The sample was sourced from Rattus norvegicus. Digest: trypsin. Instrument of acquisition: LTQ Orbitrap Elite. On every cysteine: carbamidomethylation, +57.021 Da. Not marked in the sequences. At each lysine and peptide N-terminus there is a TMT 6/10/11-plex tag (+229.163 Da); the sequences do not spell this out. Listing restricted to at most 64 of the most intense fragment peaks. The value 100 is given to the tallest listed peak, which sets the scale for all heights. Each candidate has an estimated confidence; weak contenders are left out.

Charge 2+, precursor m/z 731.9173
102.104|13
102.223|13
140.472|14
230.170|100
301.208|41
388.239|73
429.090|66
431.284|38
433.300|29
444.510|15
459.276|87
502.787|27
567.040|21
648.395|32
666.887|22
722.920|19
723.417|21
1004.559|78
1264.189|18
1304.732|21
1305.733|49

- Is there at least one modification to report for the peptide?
  None to report.

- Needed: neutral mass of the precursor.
  1461.820 Da, the result of (m/z minus 1.00728) times 2.

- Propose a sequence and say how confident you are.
  1. ASAPATSSQGK	0.99

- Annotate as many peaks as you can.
  intact tag 230.170, b1 301.208, b2 388.239, a3 431.284, y2 433.300, b3 459.276, y8(2+) 502.787, y4 648.395, p-H2O(2+) 722.920, p-NH3(2+) 723.417, y8 1004.559